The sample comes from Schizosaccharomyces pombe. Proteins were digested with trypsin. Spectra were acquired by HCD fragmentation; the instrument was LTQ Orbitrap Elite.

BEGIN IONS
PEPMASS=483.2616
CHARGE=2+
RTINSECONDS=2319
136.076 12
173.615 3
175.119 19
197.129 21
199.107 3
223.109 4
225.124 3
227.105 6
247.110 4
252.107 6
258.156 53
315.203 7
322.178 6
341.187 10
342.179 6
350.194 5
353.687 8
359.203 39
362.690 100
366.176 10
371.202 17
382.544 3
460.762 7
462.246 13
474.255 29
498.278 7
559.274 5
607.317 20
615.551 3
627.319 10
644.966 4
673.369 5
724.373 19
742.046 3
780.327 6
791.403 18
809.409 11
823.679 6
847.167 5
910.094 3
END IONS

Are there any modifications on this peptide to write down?
Yes, it has cyclisation to pyroglutamate on the N-terminus.

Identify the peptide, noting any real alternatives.
1. (pyro)-QLPERPSR, probability 95%

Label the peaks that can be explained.
175.119 [y1], 197.129 [a2], 199.107 [PE-28 internal], 225.124 [b2], 227.105 [PE internal], 258.156 [y4^2], 322.178 [b3], 341.187 [y3-18], 342.179 [y3-17], 359.203 [y3], 362.690 [y6-17^2], 371.202 [y6^2], 474.255 [p-18^2], 498.278 [y4-17], 607.317 [b5], 627.319 [y5-17], 724.373 [y6-17], 791.403 [b7]

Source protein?
Large ribosomal subunit protein eL36A (rpl3601, Q92365), residues 19 to 26; number of other genes with the same peptide: 1.

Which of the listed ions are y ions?
y1, y3, y4 and y6.

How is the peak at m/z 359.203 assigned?
Identity of m/z 359.203: y3 - the last 3 residues (PSR), charge 1+.